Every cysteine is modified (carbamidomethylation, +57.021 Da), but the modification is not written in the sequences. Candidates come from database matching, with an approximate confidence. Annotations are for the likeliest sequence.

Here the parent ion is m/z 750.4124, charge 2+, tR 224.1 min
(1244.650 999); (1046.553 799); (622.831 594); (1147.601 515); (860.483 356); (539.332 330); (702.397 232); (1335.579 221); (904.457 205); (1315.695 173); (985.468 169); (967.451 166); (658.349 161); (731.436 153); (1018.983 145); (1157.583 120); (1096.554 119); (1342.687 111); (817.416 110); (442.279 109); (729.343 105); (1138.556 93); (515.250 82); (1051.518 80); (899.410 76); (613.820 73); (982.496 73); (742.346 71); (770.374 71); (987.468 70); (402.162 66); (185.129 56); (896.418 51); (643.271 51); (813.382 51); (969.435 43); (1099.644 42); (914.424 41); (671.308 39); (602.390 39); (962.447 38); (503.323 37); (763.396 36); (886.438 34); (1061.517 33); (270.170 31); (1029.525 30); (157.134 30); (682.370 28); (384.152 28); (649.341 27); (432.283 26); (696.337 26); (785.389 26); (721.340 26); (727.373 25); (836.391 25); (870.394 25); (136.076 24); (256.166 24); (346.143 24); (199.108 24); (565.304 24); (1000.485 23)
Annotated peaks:
  157.134 a2
  185.129 b2
  199.108 int. PT
  256.166 b3
  432.283 y4
  503.323 y5
  565.304 y10-H2O++
  602.390 y6
  613.820 y11-H2O++
  622.831 y11++
  643.271 int. PTWEE
  649.341 y12-H2O++
  658.349 y12++
  731.436 y7
  742.346 int. PTWEEV
  860.483 y8
  1029.525 y9-NH3
  1046.553 y9
  1147.601 y10
  1244.650 y11
  1315.695 y12
Assignment: ALAPTWEEVATALK - 99%
PTMs: none | Elemental formula: C69H110N16O21 | Precursor mass error: +4.7 ppm | Cleavages seen: 9 of 13 | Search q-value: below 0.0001 | Precursor neutral mass: 1498.810 Da | Order taken from the database: A1-L2, T11-K14
Another precursor seems to contribute: SGDAAIVDMVPGKPMCVESFSDYPPLGR (4+, m/z 749.61): b5 402.162, y4 442.279, b6 515.250, y5 539.332, y6 702.397, b8 729.343, y8 904.457, y9 1051.518, y10 1138.556

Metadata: Species in the dataset: Homo sapiens and Toxoplasma gondii RH. Experimental condition: strain: RH AP2XII-1 mAID / AP2XI-2 mAID; material: infected human foreskin fibroblast cells; genotype: AP2XII-1 and AP2XI-2 conditional double knockdown (auxin-inducible degron); treatment: indole-3-acetic acid (AP2 depletion); time: 48 h; medium: DMEM with 10% fetal bovine serum. The proteins were cleaved with trypsin. Mass spectrometer: Q Exactive HF.